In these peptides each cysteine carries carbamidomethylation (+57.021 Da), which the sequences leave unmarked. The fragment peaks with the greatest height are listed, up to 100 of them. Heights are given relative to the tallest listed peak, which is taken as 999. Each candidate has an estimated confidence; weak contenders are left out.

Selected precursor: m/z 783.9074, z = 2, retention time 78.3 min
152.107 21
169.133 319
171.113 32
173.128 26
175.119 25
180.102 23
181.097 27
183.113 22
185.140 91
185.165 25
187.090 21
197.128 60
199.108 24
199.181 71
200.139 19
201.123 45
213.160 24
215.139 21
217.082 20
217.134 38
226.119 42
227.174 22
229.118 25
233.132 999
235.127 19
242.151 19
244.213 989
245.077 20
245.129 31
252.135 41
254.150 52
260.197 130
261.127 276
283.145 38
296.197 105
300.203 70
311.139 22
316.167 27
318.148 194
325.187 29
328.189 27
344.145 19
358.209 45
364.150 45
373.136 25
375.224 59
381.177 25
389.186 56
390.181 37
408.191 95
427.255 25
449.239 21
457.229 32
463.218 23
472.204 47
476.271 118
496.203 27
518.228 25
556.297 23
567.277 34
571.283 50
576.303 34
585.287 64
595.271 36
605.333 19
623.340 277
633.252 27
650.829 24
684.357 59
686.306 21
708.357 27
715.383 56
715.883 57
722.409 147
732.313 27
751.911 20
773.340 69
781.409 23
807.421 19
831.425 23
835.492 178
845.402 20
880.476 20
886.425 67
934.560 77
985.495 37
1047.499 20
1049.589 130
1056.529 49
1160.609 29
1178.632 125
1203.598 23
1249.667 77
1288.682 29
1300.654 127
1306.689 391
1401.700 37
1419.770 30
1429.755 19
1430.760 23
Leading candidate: M[+15.9949]IGAEDVLVFTDIK
Confidence: 99%
Modified residues: oxidation on M1; Formula: C70H115N15O23S; Calculated monoisotopic mass: 1565.8011 Da; Matched intensity: 54%; Source protein: Uncharacterized protein (EHI_151380, C4LSI0); Residues: 147-160; Species: Entamoeba histolytica; Observed mass: 1565.800 Da
Assigned peaks: {"171.113": "internal-IG", "185.165": "internal-VL-CO", "197.128": "b2-CH4SO+", "201.123": "internal-DI-CO", "213.160": "internal-VL", "217.082": "internal-TD", "229.118": "internal-DI", "233.132": "a2+", "242.151": "internal-IGA", "245.077": "internal-ED", "254.150": "b3-CH4SO+", "260.197": "y2+", "261.127": "b2+", "318.148": "b3+", "325.187": "b4-CH4SO+", "328.189": "internal-DVL", "344.145": "internal-EDV", "364.150": "internal-FTD", "373.136": "internal-GAED", "375.224": "y3+", "389.186": "b4+", "427.255": "internal-DVLV", "457.229": "internal-EDVL", "463.218": "internal-VFTD", "476.271": "y4+", "518.228": "b5+", "605.333": "y5-H2O+", "623.340": "y5+", "633.252": "b6+", "722.409": "y6+", "751.911": "parent-CH4SO++", "781.409": "b8-CH4SO+", "835.492": "y7+", "845.402": "b8+", "880.476": "b9-CH4SO+", "934.560": "y8+", "1049.589": "y9+", "1160.609": "y10-H2O+", "1178.632": "y10+", "1249.667": "y11+", "1288.682": "y12-H2O+", "1306.689": "y12+", "1419.770": "y13+"}

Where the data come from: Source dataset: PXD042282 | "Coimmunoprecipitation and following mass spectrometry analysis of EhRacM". The sample was prepared from Entamoeba histolytica HM-1:IMSS. Conditions of this sample: strain: HM-1:IMSS; material: trophozoites; genotype: empty vector (pEhEx-HA mock); treatment: DSP crosslinking; medium: BIS medium; extract: anti-HA co-immunoprecipitation eluate. Enzyme: trypsin. Source instrument: Orbitrap Fusion Lumos.